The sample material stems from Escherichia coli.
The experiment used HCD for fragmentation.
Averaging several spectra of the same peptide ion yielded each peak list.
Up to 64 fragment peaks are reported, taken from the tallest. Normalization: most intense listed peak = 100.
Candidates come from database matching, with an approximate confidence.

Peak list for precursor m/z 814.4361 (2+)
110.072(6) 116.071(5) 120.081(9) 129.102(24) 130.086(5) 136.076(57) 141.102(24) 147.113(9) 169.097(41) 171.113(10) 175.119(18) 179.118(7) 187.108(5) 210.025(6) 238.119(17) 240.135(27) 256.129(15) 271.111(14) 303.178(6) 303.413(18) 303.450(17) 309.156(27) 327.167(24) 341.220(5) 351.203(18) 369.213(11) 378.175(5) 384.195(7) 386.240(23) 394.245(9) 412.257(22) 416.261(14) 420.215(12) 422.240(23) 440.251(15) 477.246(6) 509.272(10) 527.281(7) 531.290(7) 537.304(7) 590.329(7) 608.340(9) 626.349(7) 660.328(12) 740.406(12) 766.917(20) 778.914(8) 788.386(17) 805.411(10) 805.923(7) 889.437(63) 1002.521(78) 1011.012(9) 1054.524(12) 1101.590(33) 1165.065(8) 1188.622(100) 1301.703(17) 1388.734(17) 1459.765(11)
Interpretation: APASISVITQEDLQR (very high)
Mods: none
Calculated monoisotopic mass: 1626.8577 Da
From protein: Colicin I receptor (cirA, P17315)
Residues: 47-61
Taxon: Escherichia coli
Peak annotations:
141.10,a2
169.10,b2
175.12,y1
187.11,internal-SV
238.12,internal-PAS-H2O
240.14,b3
256.13,internal-PAS
303.18,y2
309.16,b4-H2O
327.17,b4
369.21,internal-PASI
412.26,a5
416.26,y3
422.24,b5-H2O
440.25,b5
509.27,b6-H2O
527.28,b6
531.29,y4
608.34,b7-H2O
626.35,b7
660.33,y5
778.91,y14++
788.39,y6
805.92,prec-NH3++
889.44,y7
1002.52,y8
1101.59,y9
1188.62,y10
1301.70,y11
1388.73,y12
1459.77,y13